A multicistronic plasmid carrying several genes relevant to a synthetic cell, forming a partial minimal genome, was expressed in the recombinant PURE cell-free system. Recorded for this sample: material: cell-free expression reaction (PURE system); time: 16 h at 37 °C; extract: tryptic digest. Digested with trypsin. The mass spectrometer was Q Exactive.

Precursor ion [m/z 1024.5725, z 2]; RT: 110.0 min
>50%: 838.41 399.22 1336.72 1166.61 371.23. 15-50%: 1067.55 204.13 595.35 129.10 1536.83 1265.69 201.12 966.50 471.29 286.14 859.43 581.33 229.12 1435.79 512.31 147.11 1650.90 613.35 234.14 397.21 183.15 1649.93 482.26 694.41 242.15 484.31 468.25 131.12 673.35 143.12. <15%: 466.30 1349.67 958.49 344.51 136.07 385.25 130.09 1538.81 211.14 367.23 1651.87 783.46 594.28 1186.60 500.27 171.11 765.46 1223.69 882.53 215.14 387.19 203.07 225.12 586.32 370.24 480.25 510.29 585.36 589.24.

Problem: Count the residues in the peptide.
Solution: 19 residues.

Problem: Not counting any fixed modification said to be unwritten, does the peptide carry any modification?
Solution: None.

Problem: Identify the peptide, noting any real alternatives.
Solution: DLGILTVAVVTKPFNFEGK
Assignment confidence: confident, 99%

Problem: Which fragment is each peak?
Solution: 147.11 y1; 204.13 y2; 480.25 y4; 594.28 y5; 838.41 y7; 966.50 y8; 1067.55 y9; 1166.61 y10; 1265.69 y11; 1336.72 y12; 1435.79 y13; 1536.83 y14; 1649.93 y15; 229.12 b2; 286.14 b3; 399.22 b4; 512.31 b5; 613.35 b6; 783.46 b8; 882.53 b9; 129.10 y1-H2O; 130.09 y1-NH3; 595.35 b6-H2O; 694.41 b7-H2O; 765.46 b8-H2O; 201.12 a2; 371.23 a4; 484.31 a5; 585.36 a6; 143.12 int. LG-CO; 171.11 int. LG; 215.14 int. LT